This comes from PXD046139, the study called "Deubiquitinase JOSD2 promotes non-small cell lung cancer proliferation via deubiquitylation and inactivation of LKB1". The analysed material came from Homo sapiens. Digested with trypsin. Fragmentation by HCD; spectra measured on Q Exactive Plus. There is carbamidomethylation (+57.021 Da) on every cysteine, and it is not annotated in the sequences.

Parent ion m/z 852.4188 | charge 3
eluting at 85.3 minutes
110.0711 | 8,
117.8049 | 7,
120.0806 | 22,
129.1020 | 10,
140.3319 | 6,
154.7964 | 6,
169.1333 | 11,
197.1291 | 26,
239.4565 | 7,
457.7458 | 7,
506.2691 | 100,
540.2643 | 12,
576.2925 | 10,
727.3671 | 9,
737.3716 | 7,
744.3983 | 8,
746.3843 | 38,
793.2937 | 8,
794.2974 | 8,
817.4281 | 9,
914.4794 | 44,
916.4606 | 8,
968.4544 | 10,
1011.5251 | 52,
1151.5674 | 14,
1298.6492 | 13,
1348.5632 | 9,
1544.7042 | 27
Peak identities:
  746.3843 y6
  817.4281 y7
  914.4794 y8
  457.7458 y8(2+)
  1011.5251 y9
  506.2691 y9(2+)
  197.1291 b2
  540.2643 b5
  1151.5674 b10
  576.2925 b10(2+)
  1298.6492 b11
  1544.7042 b13
  169.1333 a2
  110.0711 Imm-H
  120.0806 Imm-F
Call: [Delta:H(2)C(2)]-LGIDDLVHFDFMDPPAPETLMR
Confidence: 35%
Other contenders: none